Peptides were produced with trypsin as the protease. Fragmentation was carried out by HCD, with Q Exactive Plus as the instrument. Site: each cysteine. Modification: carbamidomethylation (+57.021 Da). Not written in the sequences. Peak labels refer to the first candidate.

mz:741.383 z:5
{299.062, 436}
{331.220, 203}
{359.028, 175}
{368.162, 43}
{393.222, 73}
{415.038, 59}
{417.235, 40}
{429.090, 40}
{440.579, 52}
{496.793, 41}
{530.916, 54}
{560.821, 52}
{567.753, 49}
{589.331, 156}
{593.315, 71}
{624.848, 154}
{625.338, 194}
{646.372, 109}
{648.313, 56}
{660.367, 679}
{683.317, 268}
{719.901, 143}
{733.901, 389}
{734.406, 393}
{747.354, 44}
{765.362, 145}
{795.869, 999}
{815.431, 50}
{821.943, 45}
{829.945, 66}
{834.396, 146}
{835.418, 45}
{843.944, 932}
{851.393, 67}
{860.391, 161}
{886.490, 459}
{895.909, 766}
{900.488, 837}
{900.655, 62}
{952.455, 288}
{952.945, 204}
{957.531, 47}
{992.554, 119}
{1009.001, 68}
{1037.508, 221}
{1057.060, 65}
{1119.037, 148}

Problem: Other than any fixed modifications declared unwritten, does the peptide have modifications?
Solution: No, nothing to report.

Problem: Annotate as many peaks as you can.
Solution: 331.220 y2, 593.315 y4, 765.362 y6, 683.317 y12^2, 747.354 y13^2, 795.869 y14^2, 530.916 y14^3, 860.391 y15^2, 895.909 y16^2, 952.455 y17^2, 1009.001 y18^2, 1037.508 y19^2, 1119.037 y20^2, 496.793 b9^2, 560.821 b10^2, 589.331 b11^2, 393.222 b11^3, 624.848 b12^2, 660.367 b13^2, 440.579 b13^3, 733.901 b14^2, 815.431 b15^2, 843.944 b16^2, 900.488 b17^2, 992.554 b19^2, 1057.060 b20^2, 851.393 y15-18^2, 368.162 internal FYG, 734.406 b14^2+i

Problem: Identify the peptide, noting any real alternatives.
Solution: RRPQGANVLQGAAFYGLIAEPQPVMASDGDFDRR, probability 90%

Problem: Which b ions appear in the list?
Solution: b9, b10, b11, b12, b13, b14, b15, b16, b17, b19 and b20.

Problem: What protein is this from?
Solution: EF-hand domain protein (CCNA_01238, A0A0H3C8Y9), residues 149 to 182.

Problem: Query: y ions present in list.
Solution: y2, y4, y6, y12, y13, y14, y15, y16, y17, y18, y19 and y20.